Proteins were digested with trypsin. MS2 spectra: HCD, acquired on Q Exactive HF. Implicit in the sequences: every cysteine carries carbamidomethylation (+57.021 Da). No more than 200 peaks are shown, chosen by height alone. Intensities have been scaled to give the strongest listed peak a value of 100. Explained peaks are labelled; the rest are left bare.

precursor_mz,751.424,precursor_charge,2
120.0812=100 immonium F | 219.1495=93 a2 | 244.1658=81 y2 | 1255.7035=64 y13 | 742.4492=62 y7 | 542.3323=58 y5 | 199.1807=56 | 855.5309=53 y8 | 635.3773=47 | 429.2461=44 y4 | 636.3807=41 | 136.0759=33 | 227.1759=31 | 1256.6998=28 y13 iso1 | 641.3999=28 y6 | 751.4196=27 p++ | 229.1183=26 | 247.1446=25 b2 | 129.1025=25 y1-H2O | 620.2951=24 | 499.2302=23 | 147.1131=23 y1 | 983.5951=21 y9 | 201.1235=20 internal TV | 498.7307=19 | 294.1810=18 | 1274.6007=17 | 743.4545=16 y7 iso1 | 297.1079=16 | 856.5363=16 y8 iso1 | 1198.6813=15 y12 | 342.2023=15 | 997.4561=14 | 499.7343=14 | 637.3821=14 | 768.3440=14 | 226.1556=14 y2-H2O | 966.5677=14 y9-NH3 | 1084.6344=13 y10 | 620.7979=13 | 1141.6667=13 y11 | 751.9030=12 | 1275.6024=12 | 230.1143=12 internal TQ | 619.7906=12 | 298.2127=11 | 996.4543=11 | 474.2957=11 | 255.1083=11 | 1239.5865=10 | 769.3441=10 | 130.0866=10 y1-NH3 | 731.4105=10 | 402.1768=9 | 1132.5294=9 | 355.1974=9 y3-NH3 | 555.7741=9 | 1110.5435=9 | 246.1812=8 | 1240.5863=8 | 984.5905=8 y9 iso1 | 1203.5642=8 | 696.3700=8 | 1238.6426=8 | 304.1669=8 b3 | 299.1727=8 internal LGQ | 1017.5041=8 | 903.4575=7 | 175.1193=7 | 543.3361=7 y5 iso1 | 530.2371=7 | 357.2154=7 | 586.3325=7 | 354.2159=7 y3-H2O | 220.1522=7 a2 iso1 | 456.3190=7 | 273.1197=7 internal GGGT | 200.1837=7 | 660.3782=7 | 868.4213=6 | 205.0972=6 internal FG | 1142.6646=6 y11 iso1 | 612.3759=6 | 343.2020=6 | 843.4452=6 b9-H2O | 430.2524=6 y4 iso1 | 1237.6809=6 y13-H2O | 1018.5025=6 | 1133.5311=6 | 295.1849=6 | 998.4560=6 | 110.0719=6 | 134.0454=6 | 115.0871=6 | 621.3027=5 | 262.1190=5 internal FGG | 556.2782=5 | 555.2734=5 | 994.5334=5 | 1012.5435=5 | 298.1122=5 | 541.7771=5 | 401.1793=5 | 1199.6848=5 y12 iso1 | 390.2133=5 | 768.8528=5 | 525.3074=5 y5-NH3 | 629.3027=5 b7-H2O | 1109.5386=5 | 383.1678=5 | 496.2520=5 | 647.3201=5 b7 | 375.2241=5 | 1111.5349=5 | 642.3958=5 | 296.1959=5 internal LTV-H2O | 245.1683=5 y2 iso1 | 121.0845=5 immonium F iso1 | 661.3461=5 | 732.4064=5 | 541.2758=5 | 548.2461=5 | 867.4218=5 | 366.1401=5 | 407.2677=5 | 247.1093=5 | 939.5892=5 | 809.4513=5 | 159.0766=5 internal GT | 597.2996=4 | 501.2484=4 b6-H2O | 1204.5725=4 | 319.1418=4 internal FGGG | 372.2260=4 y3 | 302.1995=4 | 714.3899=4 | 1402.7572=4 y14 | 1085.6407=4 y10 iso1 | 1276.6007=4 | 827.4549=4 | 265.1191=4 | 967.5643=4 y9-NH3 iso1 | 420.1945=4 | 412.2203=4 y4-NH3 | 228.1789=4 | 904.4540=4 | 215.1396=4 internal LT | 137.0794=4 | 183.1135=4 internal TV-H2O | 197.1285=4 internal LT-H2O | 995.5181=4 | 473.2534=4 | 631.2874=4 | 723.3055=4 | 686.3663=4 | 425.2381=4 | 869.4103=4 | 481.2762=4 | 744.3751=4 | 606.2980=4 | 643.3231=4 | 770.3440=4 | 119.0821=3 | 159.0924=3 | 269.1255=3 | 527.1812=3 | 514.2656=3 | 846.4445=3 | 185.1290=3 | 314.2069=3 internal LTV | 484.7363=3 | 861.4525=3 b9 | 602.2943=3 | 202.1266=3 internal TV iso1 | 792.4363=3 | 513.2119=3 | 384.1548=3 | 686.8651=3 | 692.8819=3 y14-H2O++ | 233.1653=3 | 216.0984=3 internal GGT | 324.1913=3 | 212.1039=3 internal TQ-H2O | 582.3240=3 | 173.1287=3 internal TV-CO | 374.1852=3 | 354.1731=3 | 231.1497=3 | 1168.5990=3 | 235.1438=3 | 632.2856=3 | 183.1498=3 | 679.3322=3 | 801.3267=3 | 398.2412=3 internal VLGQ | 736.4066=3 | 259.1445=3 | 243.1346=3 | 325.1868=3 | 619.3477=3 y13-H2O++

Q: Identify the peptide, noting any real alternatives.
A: VFGGGTQLTVLGQPK 99%